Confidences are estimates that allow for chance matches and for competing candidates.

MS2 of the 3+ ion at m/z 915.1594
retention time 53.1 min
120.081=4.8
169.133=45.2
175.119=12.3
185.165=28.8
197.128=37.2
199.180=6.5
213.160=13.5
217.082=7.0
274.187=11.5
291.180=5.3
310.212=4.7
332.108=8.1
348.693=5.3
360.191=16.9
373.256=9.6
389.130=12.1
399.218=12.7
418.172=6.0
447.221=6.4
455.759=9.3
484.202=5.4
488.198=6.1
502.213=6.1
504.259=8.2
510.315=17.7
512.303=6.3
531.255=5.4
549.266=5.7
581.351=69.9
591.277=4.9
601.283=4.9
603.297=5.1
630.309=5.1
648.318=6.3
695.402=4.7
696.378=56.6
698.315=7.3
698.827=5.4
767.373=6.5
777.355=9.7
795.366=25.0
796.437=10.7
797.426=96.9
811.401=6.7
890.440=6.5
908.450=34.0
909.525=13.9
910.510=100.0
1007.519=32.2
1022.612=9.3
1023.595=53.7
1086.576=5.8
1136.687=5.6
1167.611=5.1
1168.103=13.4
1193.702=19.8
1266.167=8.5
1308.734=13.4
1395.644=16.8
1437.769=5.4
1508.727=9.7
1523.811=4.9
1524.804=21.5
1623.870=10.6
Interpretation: LVPVYSGSGFIVSEDGLIITN(deam)AHVVR
Posterior probability: 99%
PTMs: deamidation on N21
Formula: C125H199N31O38
Precursor mass error: -1.0 ppm
Bond coverage: 20 of 25
Observed mass: 2742.456 Da
Residues the ladder does not order: L1-V2, S6-F10
Matched peaks:
120.081=4.8 = imm F
169.133=45.2 = internal-VP-CO
175.119=12.3 = y1+
185.165=28.8 = a2+
197.128=37.2 = internal-VP
199.180=6.5 = ?
213.160=13.5 = b2+
217.082=7.0 = internal-SE
274.187=11.5 = y2+
291.180=5.3 = y5++
310.212=4.7 = b3+
332.108=8.1 = internal-SED
348.693=5.3 = y6++
360.191=16.9 = internal-PVY
373.256=9.6 = y3+
389.130=12.1 = internal-SEDG
399.218=12.7 = y7++
418.172=6.0 = ?
447.221=6.4 = internal-PVYS
455.759=9.3 = y8++
484.202=5.4 = ?
488.198=6.1 = ?
502.213=6.1 = ?
504.259=8.2 = ?
510.315=17.7 = y4+
512.303=6.3 = y9++
531.255=5.4 = ?
549.266=5.7 = ?
581.351=69.9 = y5+
591.277=4.9 = internal-PVYSGS
601.283=4.9 = ?
603.297=5.1 = ?
630.309=5.1 = ?
648.318=6.3 = ?
695.402=4.7 = ?
696.378=56.6 = y6+
698.315=7.3 = ?
698.827=5.4 = ?
767.373=6.5 = ?
777.355=9.7 = ?
795.366=25.0 = ?
796.437=10.7 = ?
797.426=96.9 = y7+
811.401=6.7 = ?
890.440=6.5 = ?
908.450=34.0 = ?
909.525=13.9 = ?
910.510=100.0 = y8+
1007.519=32.2 = b10+
1022.612=9.3 = ?
1023.595=53.7 = y9+
1086.576=5.8 = y21++
1136.687=5.6 = y10+
1167.611=5.1 = ?
1168.103=13.4 = y22++
1193.702=19.8 = y11+
1266.167=8.5 = y24++
1308.734=13.4 = y12+
1395.644=16.8 = ?
1437.769=5.4 = y13+
1508.727=9.7 = ?
1523.811=4.9 = ?
1524.804=21.5 = y14+
1623.870=10.6 = y15+

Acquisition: Sample organism: Homo sapiens. The protease here was trypsin. Dissociation method: HCD.